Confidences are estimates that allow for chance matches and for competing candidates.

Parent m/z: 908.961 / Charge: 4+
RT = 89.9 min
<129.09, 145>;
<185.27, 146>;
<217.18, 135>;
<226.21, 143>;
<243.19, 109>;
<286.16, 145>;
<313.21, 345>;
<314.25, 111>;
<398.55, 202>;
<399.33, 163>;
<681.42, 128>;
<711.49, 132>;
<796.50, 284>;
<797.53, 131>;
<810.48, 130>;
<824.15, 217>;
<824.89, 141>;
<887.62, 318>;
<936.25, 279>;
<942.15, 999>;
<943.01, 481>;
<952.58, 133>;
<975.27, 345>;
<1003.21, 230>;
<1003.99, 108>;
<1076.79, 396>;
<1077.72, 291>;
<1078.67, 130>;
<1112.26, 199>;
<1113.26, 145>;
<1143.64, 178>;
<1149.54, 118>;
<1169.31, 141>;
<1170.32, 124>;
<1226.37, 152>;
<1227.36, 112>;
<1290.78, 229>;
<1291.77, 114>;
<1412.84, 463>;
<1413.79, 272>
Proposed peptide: LAQIEGVVPFGANNAFTMPLHMTFWGKEENRK - 90%
Chemical formula: C165H250N44O45S2; Monoisotopic mass: 3631.8068 Da; Bonds covered: 10 of 31; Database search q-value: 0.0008; Protein match: Helicase-like transcription factor (HLTF, Q14527); Protein positions: 127-158; Stretches of unproven order: L1-A2, I4-V7, P9-A12, M18-K32
Identified fragments: 129.09 = y_1-H2O+; 185.27 = b_2+; 286.16 = y_2-NH3+; 313.21 = b_3+; 711.49 = b_7+; 810.48 = b_8+; 942.15 = y_24+++; 952.58 = y_15++; 975.27 = y_25+++; 1003.21 = y_16++; 1076.79 = y_17++; 1112.26 = y_18++; 1169.31 = y_19++; 1226.37 = y_20++

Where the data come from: The material is from Homo sapiens. Recorded for this sample: strain: HEK; material: cell lysate; extract: GFP-Trap immunoprecipitation, on-bead trypsin/LysC digest; time: 2 days after transfection. Proteolysis: trypsin. Tandem mass spectra were obtained on Orbitrap Fusion by means of HCD fragmentation. Fragment masses are of low resolution, good to about 0.5 m/z.